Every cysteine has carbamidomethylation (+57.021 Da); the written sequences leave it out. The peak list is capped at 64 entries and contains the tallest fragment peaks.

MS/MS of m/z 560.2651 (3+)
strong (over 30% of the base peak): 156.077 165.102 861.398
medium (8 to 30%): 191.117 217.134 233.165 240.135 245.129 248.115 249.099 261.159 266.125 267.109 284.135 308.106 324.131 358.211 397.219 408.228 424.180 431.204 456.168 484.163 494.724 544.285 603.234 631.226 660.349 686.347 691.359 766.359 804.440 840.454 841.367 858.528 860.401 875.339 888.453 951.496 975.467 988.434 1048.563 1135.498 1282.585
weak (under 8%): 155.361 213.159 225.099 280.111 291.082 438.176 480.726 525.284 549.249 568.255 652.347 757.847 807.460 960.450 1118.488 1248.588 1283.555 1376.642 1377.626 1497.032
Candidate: FCADHPFLFFIQH
Confidence: confident, 99%
Alternatives: -
Elemental formula: C82H107N19O18S
Calculated monoisotopic mass: 1677.7762 Da
Backbone bonds with an ion: 10 of 12
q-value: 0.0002
Specificity: one end was not made by the enzyme
Residues whose order the peaks leave open: A3-H5
Labelled peaks: 156.077 y1 | 284.135 y2 | 397.219 y3 | 544.285 y4 | 691.359 y5 | 804.440 y6 | 951.496 y7 | 1048.563 y8 | 686.347 y11 2+ | 766.359 y12 2+ | 308.106 b2 | 631.226 b5 | 875.339 b7 | 438.176 b7 2+ | 988.434 b8 | 494.724 b8 2+ | 1135.498 b9 | 568.255 b9 2+ | 1282.585 b10 | 266.125 y2-H2O | 267.109 y2-NH3 | 757.847 y12-NH3 2+ | 1377.626 b11-H2O | 280.111 a2 | 603.234 a5 | 217.134 PF-CO internal | 233.165 FL-CO internal | 245.129 PF internal | 261.159 FL internal | 324.131 ADH internal | 358.211 PFL internal | 408.228 FLF internal | 484.163 CADH internal | 652.347 PFLFF internal

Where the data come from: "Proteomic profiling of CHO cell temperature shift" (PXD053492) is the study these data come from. The specimen is from Cricetulus griseus. Experimental condition: strain: CHO-K1 (monoclonal antibody producing); material: cells; medium: SFM-II; treatment: 37 °C (no shift). Cleaved with trypsin. Acquired on Orbitrap Eclipse with HCD.